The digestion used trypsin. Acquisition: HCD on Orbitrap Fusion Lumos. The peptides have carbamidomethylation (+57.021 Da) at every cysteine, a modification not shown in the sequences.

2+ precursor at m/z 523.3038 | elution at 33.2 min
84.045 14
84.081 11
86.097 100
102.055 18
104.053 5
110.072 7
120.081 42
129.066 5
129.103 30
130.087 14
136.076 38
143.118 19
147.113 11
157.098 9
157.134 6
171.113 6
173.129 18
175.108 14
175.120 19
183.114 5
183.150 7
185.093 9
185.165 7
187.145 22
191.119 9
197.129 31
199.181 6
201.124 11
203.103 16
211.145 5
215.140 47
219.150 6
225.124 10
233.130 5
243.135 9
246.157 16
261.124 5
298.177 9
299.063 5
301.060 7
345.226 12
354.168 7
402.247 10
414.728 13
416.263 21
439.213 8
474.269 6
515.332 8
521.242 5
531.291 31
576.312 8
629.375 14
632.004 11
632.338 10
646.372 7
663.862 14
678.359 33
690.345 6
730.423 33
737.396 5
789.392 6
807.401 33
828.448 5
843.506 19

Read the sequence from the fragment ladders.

From precursor m/z 523.3038 and charge 2+, the neutral mass comes to 1044.593 Da.

Reading from the C-terminal end, the y series starts at water plus a proton (19.018):
y1 175.120: +156.102 = R
y3 402.247: +227.127 = a gap consistent with A + R, or L/I + N, or Q + V
y4 515.332: +113.085 = L/I
y5 629.375: +114.043 = N
y6 730.423: +101.048 = T
y7 843.506: +113.083 = L/I
Taking the last y ion from MH+ leaves 202.09 = a gap consistent with A + M, or T + T

That gives <202.09>LTNL<227.127>R; these steps do not settle the rest. Each L may be isoleucine.

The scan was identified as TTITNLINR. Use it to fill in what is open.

Gap 202.09 -> TT (202.095)
Gap 227.127 -> IN (227.127)
Its calculated mass is 1044.593 Da, and the precursor gives 1044.593.

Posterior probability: 99%
What each peak is: immonium L/I = 86.097; a2 = 175.108; y1 = 175.120; b2-H2O = 185.093; b2 = 203.103; b3-H2O = 298.177; y3 = 402.247; y4 = 515.332; y5 = 629.375; y6 = 730.423; y7 = 843.506